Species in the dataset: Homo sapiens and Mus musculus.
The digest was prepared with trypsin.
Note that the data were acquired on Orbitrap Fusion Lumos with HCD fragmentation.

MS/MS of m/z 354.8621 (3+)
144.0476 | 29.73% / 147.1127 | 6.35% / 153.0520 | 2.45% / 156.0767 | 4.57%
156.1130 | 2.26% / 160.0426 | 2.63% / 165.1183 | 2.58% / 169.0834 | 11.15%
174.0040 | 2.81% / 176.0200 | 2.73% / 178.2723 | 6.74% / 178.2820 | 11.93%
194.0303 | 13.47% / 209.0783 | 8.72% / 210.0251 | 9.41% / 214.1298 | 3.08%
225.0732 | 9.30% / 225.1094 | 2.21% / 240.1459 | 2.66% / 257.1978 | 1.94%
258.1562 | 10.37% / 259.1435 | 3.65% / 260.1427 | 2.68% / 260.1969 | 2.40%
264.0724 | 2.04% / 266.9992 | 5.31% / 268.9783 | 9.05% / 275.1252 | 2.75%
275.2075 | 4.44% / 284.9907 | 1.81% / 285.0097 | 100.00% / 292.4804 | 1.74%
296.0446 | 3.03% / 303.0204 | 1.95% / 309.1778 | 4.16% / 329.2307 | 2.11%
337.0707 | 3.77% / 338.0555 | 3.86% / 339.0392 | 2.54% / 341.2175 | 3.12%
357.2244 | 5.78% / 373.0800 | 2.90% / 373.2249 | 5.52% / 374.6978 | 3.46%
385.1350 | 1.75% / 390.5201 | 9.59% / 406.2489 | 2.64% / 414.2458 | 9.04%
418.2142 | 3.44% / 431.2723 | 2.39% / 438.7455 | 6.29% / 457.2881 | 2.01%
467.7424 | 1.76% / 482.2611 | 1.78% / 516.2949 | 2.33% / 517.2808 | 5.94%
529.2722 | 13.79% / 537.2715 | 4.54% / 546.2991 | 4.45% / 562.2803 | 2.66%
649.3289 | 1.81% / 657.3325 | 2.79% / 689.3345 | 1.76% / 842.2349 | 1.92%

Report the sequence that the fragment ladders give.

Neutral mass 1061.564 Da (precursor m/z 354.8621, 3+).

Start at 19.018 (water plus a proton) and follow the y series from the C-terminus:
y1 147.1127: +128.0949 = K
y2 275.2075: +128.0948 = K
y3 406.2489: +131.0414 = M
y5 649.3289: +243.0800 = possibly D + Q, or E + N (order not shown)
How far from the last y ion to MH+? 413.24 = an unread stretch

The b-ion series, read from the N-terminus, with a start of 1.007 (one proton):
b2 258.1562: +257.1489 = possibly E + K, or R + T (order not shown)
b3 357.2244: +99.0682 = V
b4 414.2458: +57.0214 = G
b5 529.2722: +115.0264 = D
b6 657.3325: +128.0603 = Q
Subtracting water and the last b ion from MH+: 387.23 = an unread stretch

Putting the steps together: [257.1489 Da]VGDQMKK. This is not a full sequence.

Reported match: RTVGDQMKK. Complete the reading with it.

RT weighs 257.149, for the gap of 257.1489.
The whole peptide comes to 1061.565 Da, against 1061.564 measured.

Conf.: firm, 99%
Matched peaks: 147.1127 y1, 240.1459 b2-H2O, 257.1978 y2-H2O, 258.1562 b2, 259.1435 y4-NH3^2+, 275.2075 y2, 329.2307 a3, 357.2244 b3, 406.2489 y3, 414.2458 b4, 516.2949 y4-H2O, 517.2808 y4-NH3, 529.2722 b5, 649.3289 y5, 657.3325 b6, 689.3345 y6-NH3